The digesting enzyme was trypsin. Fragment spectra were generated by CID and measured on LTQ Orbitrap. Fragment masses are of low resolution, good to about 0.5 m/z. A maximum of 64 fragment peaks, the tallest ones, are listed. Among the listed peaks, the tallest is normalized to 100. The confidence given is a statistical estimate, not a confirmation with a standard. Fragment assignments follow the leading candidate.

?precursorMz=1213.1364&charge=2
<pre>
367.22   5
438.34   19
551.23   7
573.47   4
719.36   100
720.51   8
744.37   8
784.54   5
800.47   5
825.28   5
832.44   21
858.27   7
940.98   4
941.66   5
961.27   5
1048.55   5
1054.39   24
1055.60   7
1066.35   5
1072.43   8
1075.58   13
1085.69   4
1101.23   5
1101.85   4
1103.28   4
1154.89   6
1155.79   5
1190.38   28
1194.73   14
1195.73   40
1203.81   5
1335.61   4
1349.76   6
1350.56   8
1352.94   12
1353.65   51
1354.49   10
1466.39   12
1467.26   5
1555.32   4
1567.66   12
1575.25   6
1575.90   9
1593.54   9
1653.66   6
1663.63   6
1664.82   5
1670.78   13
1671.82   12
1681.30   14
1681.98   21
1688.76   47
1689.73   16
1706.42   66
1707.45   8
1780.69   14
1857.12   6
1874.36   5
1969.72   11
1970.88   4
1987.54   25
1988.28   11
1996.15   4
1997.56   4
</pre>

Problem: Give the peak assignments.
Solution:
367.22 y3
438.34 y4
551.23 y5
719.36 y7
832.44 y8
961.27 y9
1075.58 y10
1190.38 y11
1353.65 y12
1567.66 y14
784.54 y14++
1681.98 y15
1780.69 y16
744.37 b7
858.27 b8
1072.43 b10
1350.56 b12
1593.54 b14
1335.61 y12-H2O
1054.39 b10-H2O
1688.76 b15-H2O
720.51 y7 13C
1354.49 y12 13C

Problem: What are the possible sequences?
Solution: {"LTTSEIVNTIYDNELPAIAGYK": 0.99}